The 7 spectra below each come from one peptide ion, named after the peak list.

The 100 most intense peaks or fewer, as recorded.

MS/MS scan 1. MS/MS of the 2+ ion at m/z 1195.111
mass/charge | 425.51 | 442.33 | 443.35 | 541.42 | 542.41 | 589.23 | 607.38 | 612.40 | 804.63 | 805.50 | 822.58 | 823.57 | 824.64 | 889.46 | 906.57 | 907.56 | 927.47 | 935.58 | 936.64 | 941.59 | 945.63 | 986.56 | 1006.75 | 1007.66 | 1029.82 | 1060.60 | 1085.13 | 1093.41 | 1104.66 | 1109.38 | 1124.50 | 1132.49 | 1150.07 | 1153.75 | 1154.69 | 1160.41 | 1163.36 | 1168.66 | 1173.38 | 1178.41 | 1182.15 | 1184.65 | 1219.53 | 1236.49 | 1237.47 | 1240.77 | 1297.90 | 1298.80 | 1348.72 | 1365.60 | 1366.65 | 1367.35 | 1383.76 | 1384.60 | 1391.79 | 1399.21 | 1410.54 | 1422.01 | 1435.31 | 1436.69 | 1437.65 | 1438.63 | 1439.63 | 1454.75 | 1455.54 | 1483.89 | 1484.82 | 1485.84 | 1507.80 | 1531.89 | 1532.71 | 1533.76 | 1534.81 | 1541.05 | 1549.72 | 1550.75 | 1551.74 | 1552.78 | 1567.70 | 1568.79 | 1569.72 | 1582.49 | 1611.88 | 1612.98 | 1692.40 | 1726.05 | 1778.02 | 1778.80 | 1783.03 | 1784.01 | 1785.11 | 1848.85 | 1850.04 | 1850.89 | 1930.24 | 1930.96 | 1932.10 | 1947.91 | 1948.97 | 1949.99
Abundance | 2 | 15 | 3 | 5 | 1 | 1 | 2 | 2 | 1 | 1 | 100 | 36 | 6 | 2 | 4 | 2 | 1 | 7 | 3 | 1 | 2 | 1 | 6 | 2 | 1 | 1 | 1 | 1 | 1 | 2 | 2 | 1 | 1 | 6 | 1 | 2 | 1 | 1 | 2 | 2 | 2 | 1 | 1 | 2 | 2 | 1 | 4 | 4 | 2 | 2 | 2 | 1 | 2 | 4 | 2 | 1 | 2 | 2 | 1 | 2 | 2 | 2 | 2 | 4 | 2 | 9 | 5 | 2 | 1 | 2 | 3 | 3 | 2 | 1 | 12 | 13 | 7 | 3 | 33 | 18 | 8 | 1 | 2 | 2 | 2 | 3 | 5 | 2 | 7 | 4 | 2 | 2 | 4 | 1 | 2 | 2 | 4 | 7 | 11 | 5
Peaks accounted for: 442.33 y4+ | 443.35 y4+ isotope | 541.42 y5+ | 542.41 y5+ isotope | 612.40 y6+ | 822.58 y8+ | 823.57 y8+ isotope | 906.57 b9+ | 907.56 b9+ isotope | 1006.75 y10+ | 1007.66 y10+ isotope | 1153.75 y11+ | 1154.69 y11+ isotope | 1297.90 y13+ | 1454.75 b15+ | 1483.89 y15+ | 1484.82 y15+ isotope | 1549.72 b16-H2O+ | 1550.75 b16-NH3+ | 1551.74 b16-NH3+ isotope | 1567.70 b16+ | 1568.79 b16+ isotope | 1726.05 y17+ | 1778.02 b18+ | 1783.03 y18+ | 1784.01 y18+ isotope | 1947.91 b20+
Assignment: TGGYEVGNQGEGSFAIPLAVPVAR
Probability: 0.99
Chemical formula: C106H165N29O34
Backbone bonds with an ion: 11 of 23

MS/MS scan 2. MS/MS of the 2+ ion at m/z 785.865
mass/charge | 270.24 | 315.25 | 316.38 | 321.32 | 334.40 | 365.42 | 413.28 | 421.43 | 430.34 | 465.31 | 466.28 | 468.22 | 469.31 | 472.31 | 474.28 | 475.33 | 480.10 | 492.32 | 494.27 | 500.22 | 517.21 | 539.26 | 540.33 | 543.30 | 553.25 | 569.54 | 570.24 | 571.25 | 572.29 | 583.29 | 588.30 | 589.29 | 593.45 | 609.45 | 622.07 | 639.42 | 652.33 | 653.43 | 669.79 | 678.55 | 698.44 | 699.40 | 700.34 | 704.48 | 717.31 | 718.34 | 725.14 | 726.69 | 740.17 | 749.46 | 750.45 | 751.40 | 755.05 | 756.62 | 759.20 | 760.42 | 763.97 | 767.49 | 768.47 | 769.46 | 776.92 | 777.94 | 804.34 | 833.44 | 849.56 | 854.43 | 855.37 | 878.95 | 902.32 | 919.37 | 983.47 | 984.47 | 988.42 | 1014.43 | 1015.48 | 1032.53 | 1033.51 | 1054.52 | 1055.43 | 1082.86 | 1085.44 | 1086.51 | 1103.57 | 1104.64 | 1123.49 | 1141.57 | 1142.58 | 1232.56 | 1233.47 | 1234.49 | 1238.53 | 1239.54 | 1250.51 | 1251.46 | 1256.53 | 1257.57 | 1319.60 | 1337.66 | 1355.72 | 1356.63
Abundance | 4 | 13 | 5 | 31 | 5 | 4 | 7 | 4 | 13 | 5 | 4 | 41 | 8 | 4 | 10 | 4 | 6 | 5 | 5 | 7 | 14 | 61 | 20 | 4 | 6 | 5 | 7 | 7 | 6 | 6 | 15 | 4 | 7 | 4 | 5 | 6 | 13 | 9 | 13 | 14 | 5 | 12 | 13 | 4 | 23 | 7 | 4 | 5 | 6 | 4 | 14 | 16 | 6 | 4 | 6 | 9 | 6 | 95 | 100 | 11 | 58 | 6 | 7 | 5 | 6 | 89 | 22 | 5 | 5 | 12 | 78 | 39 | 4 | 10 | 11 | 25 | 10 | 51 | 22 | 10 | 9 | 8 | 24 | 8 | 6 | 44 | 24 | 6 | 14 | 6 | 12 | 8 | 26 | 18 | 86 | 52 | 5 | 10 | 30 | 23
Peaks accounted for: 315.25 b3+ | 321.32 y3+ | 413.28 b4-NH3+ | 430.34 b4+ | 468.22 y4+ | 469.31 y4+ isotope | 492.32 y9++ | 500.22 b5-NH3+ | 517.21 b5+ | 539.26 y5+ | 540.33 y5+ isotope | 570.24 b6-H2O+ | 571.25 b6-NH3+ | 588.30 b6+ | 589.29 b6+ isotope | 652.33 y6+ | 678.55 y13++ | 699.40 b7-H2O+ | 700.34 b7-NH3+ | 717.31 b7+ | 718.34 b7+ isotope | 749.46 y7-H2O+ | 767.49 y7+ | 776.92 p-H2O++ | 804.34 b8+ | 854.43 y8+ | 855.37 y8+ isotope | 902.32 b9-NH3+ | 919.37 b9+ | 983.47 y9+ | 984.47 y9+ isotope | 1014.43 b10-H2O+ | 1015.48 b10-NH3+ | 1032.53 b10+ | 1033.51 b10+ isotope | 1054.52 y10+ | 1055.43 y10+ isotope | 1085.44 b11-H2O+ | 1103.57 b11+ | 1104.64 b11+ isotope | 1123.49 y11-H2O+ | 1141.57 y11+ | 1142.58 y11+ isotope | 1232.56 b12-H2O+ | 1233.47 b12-NH3+ | 1234.49 b12-NH3+ isotope | 1238.53 y12-H2O+ | 1250.51 b12+ | 1251.46 b12+ isotope | 1256.53 y12+ | 1257.57 y12+ isotope | 1319.60 b13-H2O+ | 1337.66 b13+ or y13-H2O+ | 1355.72 y13+ | 1356.63 y13+ isotope
Assignment: TNVDSAESDIAFSSK
Probability: 0.99
Chemical formula: C65H103N17O28
Backbone bonds with an ion: 11 of 14

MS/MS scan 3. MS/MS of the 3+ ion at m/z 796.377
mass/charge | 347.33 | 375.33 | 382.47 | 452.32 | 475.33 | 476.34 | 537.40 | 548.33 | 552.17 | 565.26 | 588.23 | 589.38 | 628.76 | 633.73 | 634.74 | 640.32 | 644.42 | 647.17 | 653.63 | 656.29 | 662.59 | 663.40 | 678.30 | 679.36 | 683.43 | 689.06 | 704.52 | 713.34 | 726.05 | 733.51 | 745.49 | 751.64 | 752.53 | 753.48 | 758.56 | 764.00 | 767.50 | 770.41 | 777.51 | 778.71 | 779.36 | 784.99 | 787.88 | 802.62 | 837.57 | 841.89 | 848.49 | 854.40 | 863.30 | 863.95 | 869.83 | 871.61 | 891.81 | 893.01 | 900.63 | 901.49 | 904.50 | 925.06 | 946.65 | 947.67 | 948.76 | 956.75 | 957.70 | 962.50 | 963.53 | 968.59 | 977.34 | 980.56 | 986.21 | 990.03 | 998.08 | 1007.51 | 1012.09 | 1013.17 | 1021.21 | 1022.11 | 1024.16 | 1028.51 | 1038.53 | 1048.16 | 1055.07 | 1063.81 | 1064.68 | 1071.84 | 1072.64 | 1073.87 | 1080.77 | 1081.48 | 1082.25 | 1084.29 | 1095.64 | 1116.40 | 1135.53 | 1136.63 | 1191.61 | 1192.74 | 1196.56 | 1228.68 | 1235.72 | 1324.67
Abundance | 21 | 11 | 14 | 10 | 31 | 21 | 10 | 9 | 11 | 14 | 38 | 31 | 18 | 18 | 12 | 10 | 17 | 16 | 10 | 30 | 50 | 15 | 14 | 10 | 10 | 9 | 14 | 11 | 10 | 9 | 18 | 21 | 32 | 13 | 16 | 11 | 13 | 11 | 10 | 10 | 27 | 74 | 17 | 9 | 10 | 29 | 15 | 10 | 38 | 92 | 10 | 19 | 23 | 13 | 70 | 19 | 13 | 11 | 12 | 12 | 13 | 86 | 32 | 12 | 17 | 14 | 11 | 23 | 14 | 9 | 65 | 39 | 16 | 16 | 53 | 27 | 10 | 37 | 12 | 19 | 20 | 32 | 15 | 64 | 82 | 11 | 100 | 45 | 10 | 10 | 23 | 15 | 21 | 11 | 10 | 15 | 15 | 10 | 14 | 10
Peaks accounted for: 347.33 y3+ or a3+ | 375.33 b3+ | 475.33 y5+ | 588.23 y6+ | 644.42 b6-H2O+ | 647.17 b12++ | 662.59 b6+ or y13++ | 704.52 b13++ or y14-H2O++ | 713.34 y14++ | 733.51 y7-H2O+ | 751.64 y7+ | 848.49 y8-NH3+ | 863.30 y16++ | 900.63 b16++ | 956.75 y18++ | 962.50 b8+ | 963.53 y9-NH3+ | 980.56 y9+ | 1021.21 b19++ | 1063.81 b9+ | 1064.68 b9+ isotope | 1080.77 y20++ | 1095.64 y10+ | 1191.61 b11+ | 1196.56 y11+ | 1324.67 y13+
Assignment: NLFTSVNWTGATDDNYIGAAEK
Probability: 0.99
Chemical formula: C105H155N27O37
Backbone bonds with an ion: 13 of 21

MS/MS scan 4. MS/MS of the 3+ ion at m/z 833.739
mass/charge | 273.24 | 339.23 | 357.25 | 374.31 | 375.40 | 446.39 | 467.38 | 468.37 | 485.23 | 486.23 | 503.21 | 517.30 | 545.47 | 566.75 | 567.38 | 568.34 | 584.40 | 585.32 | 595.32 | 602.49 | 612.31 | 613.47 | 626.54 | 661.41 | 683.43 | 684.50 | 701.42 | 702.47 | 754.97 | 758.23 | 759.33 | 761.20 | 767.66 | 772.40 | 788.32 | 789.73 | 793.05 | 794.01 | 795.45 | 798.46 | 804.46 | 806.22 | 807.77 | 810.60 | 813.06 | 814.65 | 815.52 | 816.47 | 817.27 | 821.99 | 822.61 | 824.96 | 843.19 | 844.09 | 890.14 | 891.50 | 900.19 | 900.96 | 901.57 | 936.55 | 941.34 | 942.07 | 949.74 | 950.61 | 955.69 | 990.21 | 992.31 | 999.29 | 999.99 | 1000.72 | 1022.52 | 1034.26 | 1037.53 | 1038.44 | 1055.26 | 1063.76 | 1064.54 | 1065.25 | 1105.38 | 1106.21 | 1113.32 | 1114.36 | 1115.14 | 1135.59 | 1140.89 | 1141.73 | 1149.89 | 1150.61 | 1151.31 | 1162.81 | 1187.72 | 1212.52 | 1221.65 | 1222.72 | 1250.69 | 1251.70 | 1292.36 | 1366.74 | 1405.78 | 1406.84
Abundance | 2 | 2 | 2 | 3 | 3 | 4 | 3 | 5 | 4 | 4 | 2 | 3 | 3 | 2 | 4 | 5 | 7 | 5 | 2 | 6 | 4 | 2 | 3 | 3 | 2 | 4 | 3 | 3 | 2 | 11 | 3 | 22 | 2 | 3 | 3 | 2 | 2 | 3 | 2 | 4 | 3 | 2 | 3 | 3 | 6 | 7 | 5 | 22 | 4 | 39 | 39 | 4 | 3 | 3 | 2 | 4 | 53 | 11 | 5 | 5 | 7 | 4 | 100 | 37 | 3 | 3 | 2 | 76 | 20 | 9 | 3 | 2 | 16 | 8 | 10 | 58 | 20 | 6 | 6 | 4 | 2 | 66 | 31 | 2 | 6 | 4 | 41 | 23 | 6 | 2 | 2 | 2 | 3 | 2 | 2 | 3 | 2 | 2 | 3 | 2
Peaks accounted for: 273.24 b3+ | 374.31 b4+ | 485.23 b5-H2O+ | 503.21 b5+ | 701.42 b7+ | 758.23 y14++ | 761.20 y22-NH3+++ or y22-H2O+++ | 772.40 y8+ | 900.19 y17++ | 949.74 y18++ | 999.29 y19++ | 1022.52 y10+ | 1063.76 y20++ | 1114.36 y21++ | 1135.59 y11+ | 1149.89 y22++ | 1250.69 y12+
Assignment: SNATEVVNGITYDIYSHASASTAK
Probability: 0.99
Chemical formula: C107H167N29O40
Backbone bonds with an ion: 11 of 23

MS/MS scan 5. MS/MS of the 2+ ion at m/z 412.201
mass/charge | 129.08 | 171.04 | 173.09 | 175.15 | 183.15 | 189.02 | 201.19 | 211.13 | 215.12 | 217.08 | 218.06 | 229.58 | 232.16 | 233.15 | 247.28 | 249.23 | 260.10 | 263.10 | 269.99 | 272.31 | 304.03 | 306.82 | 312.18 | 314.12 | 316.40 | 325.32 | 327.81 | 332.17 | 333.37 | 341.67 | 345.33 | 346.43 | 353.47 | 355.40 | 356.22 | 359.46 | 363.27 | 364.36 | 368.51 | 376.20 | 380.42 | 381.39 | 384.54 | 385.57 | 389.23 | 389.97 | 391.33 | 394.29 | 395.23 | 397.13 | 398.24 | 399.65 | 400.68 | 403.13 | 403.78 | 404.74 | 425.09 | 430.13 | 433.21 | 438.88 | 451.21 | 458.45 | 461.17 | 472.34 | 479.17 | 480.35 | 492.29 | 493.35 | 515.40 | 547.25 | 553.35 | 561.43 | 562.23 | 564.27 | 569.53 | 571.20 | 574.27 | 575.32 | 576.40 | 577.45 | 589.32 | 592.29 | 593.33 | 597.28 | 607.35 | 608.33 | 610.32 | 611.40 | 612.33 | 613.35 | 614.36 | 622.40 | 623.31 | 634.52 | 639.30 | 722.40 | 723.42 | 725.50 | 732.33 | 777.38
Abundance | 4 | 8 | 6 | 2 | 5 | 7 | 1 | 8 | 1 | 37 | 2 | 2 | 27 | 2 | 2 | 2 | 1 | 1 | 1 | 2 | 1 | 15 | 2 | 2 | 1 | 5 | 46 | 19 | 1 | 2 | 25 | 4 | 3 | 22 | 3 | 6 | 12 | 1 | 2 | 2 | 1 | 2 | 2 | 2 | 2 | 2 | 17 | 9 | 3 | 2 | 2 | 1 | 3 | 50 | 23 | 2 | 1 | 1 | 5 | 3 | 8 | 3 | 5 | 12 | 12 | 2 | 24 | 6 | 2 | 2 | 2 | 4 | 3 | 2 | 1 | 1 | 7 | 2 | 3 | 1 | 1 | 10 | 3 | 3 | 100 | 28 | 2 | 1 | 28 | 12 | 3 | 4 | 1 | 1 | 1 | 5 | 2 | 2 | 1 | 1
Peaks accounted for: 189.02 a2+ | 217.08 b2+ | 232.16 y2+ | 332.17 b3+ | 345.33 y3+ | 403.13 p-H2O++ | 451.21 a4+ | 461.17 b4-H2O+ | 479.17 b4+ | 480.35 b4+ isotope | 492.29 y4+ | 493.35 y4+ isotope | 564.27 a5+ | 574.27 b5-H2O+ | 575.32 b5-H2O+ isotope | 592.29 b5+ | 593.33 b5+ isotope | 607.35 y5+ | 608.33 y5+ isotope | 722.40 y6+ | 723.42 y6+ isotope
Assignment: TDDFIGR
Probability: 0.99
Chemical formula: C35H54N10O13
Backbone bonds with an ion: 5 of 6

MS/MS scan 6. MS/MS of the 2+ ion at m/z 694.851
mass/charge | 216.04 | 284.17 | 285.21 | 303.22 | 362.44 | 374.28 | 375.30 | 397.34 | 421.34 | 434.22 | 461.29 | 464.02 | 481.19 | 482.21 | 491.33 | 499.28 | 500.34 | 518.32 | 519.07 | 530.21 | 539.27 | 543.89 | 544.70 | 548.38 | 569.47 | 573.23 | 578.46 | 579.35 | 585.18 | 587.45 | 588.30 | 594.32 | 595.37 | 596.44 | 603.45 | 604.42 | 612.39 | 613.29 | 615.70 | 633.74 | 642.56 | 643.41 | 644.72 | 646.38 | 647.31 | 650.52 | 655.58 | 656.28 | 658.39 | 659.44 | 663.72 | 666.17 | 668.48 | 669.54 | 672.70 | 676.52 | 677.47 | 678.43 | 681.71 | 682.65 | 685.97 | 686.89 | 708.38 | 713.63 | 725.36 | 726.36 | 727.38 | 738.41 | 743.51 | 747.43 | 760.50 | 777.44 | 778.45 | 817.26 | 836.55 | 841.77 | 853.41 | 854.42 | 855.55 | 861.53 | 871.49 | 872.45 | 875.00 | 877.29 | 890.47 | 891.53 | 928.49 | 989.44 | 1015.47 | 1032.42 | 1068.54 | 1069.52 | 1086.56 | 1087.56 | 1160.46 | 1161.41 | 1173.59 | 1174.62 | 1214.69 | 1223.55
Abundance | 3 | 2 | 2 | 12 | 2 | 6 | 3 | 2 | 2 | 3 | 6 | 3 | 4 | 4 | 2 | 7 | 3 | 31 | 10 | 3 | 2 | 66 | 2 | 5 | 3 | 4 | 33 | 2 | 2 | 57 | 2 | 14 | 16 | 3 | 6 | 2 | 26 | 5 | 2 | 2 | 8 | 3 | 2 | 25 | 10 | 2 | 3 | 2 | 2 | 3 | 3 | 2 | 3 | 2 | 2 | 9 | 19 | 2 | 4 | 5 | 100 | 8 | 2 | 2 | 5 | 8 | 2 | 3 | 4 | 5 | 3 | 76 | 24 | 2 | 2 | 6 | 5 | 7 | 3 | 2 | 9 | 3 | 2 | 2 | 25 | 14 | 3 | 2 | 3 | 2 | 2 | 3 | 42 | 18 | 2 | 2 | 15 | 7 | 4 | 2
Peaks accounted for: 303.22 b3+ or y3+ | 374.28 y4+ | 461.29 y5+ | 481.19 b5-H2O+ | 499.28 b5+ | 518.32 y6+ | 543.89 y11++ | 578.46 y12-H2O++ | 587.45 y12++ | 594.32 b6-H2O+ | 595.37 b6-NH3+ | 596.44 b6-NH3+ isotope | 612.39 b6+ | 613.29 b6+ isotope | 646.38 y7+ | 647.31 y7+ isotope | 685.97 p-H2O++ | 725.36 b7-H2O+ | 726.36 b7-NH3+ | 727.38 b7-NH3+ isotope | 743.51 b7+ | 777.44 y8+ | 778.45 y8+ isotope | 853.41 b8-H2O+ | 854.42 b8-NH3+ | 855.55 b8-NH3+ isotope | 871.49 b8+ | 890.47 y9+ | 891.53 y9+ isotope | 928.49 b9+ | 1015.47 b10+ | 1086.56 y11+ or b11+ | 1173.59 y12+ | 1174.62 y12+ isotope | 1214.69 b13+
Assignment: TNSPVIMQGSAGAR
Probability: 0.99
Chemical formula: C56H97N19O20S
Backbone bonds with an ion: 9 of 13

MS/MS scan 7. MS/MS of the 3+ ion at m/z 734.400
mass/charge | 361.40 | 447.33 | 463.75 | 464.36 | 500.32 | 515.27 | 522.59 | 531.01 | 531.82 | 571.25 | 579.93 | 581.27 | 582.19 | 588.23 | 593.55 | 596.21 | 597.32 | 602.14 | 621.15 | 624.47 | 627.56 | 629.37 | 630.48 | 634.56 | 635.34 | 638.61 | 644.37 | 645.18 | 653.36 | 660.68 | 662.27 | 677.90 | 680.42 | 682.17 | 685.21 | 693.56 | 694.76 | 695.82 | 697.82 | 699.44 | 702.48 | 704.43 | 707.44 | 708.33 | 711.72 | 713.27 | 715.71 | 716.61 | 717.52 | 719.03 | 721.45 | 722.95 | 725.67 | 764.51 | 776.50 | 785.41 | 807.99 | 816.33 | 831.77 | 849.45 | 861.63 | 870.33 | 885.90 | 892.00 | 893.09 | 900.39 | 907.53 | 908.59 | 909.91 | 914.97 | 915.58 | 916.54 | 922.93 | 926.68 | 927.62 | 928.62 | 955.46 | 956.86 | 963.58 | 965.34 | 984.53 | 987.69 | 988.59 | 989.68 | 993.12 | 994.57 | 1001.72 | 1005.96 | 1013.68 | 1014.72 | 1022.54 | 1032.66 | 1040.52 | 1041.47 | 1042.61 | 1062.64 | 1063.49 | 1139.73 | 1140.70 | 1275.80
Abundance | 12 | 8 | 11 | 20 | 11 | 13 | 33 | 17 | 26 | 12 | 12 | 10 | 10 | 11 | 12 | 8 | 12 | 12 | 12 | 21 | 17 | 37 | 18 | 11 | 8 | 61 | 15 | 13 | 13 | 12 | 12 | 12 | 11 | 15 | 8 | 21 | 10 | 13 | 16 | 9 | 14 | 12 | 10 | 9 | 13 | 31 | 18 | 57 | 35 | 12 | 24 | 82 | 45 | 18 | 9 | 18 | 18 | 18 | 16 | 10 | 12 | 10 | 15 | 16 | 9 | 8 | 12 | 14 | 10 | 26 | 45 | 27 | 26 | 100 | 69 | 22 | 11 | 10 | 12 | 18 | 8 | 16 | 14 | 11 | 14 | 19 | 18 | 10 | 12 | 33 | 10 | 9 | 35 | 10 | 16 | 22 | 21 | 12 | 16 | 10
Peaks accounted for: 531.82 b10++ | 629.37 b12-H2O++ | 638.61 b12++ | 693.56 y12++ | 716.61 y6+ | 717.52 y6+ isotope | 915.58 b9+ | 916.54 b9+ isotope | 926.68 y8+ | 927.62 y8+ isotope | 1040.52 y9+ | 1041.47 y9+ isotope | 1062.64 b10+ | 1139.73 y10+ | 1275.80 b12+
Assignment: AEGTKDITVM[Oxidation]VNPLTEIVVR
Probability: 0.99
Chemical formula: C95H165N25O32S
Backbone bonds with an ion: 6 of 19

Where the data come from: Species listed for the study: Bathymodiolus thermophilus and Bathymodiolus azoricus. Conditions of this sample: material: gill tissue. Enzymatic digestion was performed using trypsin. Expect fragment mass errors of up to 0.5 m/z.